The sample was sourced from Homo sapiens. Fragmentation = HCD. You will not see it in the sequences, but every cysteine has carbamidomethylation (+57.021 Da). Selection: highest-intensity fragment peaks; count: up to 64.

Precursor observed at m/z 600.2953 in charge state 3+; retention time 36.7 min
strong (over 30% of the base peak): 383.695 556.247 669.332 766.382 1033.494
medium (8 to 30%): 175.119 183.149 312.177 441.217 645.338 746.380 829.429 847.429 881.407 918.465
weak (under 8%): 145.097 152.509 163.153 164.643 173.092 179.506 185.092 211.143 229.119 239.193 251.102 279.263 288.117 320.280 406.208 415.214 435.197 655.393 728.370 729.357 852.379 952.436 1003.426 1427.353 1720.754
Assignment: DYRPLTTADPIDEHR (99%)
Modified residues: none
Chemical formula: C77H119N23O27
Calculated mass: 1797.8646 Da
Species: Homo sapiens
Residues whose order the peaks leave open: D1-R3, P4-L5
Fragment annotation: TA-CO internal 145.097; TA internal 173.092; y1 175.119; PL-CO internal 183.149; PL internal 211.143; ID internal 229.119; a2 251.102; TAD internal 288.117; y2 312.177; y6^2+ 383.695; b7-H2O^2+ 415.214; b3 435.197; y3 441.217; y4 556.247; b5 645.338; y5 669.332; b6-H2O 728.370; b6-NH3 729.357; b6 746.380; y6 766.382; b7 847.429; y7 881.407; b8 918.465; b9 1033.494